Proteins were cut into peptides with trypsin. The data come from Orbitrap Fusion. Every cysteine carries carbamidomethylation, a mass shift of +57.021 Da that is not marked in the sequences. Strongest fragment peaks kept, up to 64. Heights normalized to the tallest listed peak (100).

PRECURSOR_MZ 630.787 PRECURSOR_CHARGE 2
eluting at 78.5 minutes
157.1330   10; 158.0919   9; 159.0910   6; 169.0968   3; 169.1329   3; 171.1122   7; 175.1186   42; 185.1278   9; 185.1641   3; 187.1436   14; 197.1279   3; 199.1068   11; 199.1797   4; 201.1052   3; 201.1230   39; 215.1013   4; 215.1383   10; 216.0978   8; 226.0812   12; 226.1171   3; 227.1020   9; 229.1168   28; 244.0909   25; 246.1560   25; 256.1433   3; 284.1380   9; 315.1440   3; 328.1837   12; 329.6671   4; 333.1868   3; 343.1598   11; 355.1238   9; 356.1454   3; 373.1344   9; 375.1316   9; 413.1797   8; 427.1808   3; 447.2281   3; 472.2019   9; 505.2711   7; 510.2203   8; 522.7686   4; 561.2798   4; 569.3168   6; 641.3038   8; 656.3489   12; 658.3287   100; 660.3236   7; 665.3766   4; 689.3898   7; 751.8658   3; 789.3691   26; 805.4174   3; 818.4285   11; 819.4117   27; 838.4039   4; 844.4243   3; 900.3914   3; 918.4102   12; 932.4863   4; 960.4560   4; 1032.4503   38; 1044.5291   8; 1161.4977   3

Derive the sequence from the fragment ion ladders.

With a charge of 2+, the precursor at m/z 630.787 amounts to 1259.559 Da as a neutral molecule.

Beginning at water plus a proton (19.018), read the y ions from the C-terminus:
y1 175.1186: +156.1008 = R
y2 246.1560: +71.0374 = A
y4 561.2798: +315.1238 = a gap consistent with E + W
y5 658.3287: +97.0489 = P
y6 789.3691: +131.0404 = M
y7 918.4102: +129.0411 = E
y8 1032.4503: +114.0401 = N
y9 1161.4977: +129.0474 = E
The gap from the last y ion to the whole peptide (MH+) is 99.07, which corresponds to V

Reading the b ions from the N-terminus, with a proton (1.007) as the start:
b2 229.1168: +228.1095 = a gap consistent with D + L/I, or E + V, or M + P
b3 343.1598: +114.0430 = N
b4 472.2019: +129.0421 = E

What the steps support is VENEMP<gap 315.1238>AR; they leave the rest open.

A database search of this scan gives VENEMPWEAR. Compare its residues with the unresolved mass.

315.1238 Da is WE, whose residues add up to 315.122.
Peptide mass: 1259.560 Da (calculated).

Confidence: confident, 99%
Peak assignments:
  175.1186 y1 +R
  246.1560 y2 +A
  561.2798 y4 +WE
  658.3287 y5 +P
  329.6671 y5 2+
  789.3691 y6 +M
  918.4102 y7 +E
  1032.4503 y8 +N
  1161.4977 y9 +E
  229.1168 b2 +VE
  343.1598 b3 +N
  472.2019 b4 +E
  158.0919 y1-NH3
  641.3038 y5-NH3
  900.3914 y7-H2O
  201.1230 a2
  216.0978 int(EN-CO)
  226.0812 int(EN-H2O)
  244.0909 int(EN)
  256.1433 int(PW-CO)
  284.1380 int(PW)
  355.1238 int(ENE-H2O)
  373.1344 int(ENE)
  375.1316 int(NEM)
  413.1797 int(PWE)
  159.0910 Imm-W
Another precursor seems to contribute: VDLIYSGLSHR, 2+, precursor 630.34. Ions: b2 215.1013, b3 328.1837, y5 569.3168, y6 656.3489, y7 819.4117, y8 932.4863